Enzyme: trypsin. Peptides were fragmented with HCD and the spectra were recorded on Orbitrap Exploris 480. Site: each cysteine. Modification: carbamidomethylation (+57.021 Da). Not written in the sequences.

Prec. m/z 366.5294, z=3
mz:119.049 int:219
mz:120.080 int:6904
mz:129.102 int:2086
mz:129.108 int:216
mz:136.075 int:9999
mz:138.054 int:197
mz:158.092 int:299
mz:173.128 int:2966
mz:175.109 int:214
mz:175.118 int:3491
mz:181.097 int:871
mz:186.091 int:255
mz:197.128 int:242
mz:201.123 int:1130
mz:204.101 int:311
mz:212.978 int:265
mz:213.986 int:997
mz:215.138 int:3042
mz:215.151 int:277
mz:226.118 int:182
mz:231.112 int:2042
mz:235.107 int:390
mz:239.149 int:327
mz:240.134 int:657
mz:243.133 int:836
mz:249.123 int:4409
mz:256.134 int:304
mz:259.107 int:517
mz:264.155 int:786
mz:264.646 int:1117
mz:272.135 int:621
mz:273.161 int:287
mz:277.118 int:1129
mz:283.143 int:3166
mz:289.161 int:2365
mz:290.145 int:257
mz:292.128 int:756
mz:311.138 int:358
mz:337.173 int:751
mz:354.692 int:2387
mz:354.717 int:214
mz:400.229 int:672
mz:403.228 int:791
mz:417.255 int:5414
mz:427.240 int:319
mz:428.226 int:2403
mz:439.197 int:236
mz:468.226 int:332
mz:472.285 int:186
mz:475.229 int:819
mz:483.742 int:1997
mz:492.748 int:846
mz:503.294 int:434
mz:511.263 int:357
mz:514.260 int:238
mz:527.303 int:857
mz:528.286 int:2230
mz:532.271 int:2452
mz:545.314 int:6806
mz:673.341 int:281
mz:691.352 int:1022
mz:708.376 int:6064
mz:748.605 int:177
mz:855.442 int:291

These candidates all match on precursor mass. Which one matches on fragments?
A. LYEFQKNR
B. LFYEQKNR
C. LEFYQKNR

Choose C, LEFYQKNR. Ion types: b and y; matched: 6 for A, 6 for B and 11 for C.

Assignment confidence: 0.99
Interpreted peaks:
* 120.080 = imm. F
* 136.075 = imm. Y
* 158.092 = y1-NH3
* 175.118 = y1
* 215.138 = a2
* 243.133 = b2
* 249.123 = int. EF-CO
* 259.107 = int. EF-H2O
* 264.646 = y4-NH3^2
* 272.135 = y2-NH3
* 273.161 = y4^2
* 277.118 = int. EF
* 283.143 = int. FY-CO
* 289.161 = y2
* 292.128 = int. YQ
* 311.138 = int. FY
* 354.692 = y5^2
* 400.229 = y3-NH3
* 417.255 = y3
* 428.226 = y6^2
* 439.197 = int. FYQ
* 483.742 = y7-H2O^2
* 492.748 = y7^2
* 527.303 = y4-H2O
* 528.286 = y4-NH3
* 545.314 = y4
* 691.352 = y5-NH3
* 708.376 = y5
* 855.442 = y6